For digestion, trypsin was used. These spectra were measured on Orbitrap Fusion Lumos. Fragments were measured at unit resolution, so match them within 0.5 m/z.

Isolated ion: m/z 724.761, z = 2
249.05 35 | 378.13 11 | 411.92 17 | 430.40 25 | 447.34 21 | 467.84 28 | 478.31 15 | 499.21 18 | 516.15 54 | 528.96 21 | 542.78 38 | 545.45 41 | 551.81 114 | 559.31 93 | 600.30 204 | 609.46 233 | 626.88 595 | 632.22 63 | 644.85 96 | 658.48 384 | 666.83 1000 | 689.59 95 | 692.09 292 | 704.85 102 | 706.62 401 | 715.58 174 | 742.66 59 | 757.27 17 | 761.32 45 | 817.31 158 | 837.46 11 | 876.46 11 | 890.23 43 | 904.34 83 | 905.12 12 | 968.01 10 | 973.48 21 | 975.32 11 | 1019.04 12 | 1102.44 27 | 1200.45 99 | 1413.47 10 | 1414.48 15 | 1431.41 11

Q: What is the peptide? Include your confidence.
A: (tmt)-EAEEESS(ph)EDD - highly likely

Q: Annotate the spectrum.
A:
- 249.05: y2
- 378.13: y3
- 430.40: b2
- 447.34: y4-H3PO4
- 559.31: b3
- 632.22: y5
- 715.58: p-H2O^2+
- 761.32: y6
- 817.31: b5
- 890.23: y7
- 904.34: b6
- 973.48: b7-H3PO4
- 1102.44: b8-H3PO4
- 1200.45: b8

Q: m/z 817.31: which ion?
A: The m/z 817.31 peak is b5, meaning the first 5 residues (EAEEE), charge 1+.

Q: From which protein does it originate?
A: Translation initiation factor eIF2B subunit epsilon (EIF2B5, Q13144), residues 712 to 721.

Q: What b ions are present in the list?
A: b2, b3, b5, b6 and b8.

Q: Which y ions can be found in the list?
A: y2, y3, y5, y6 and y7.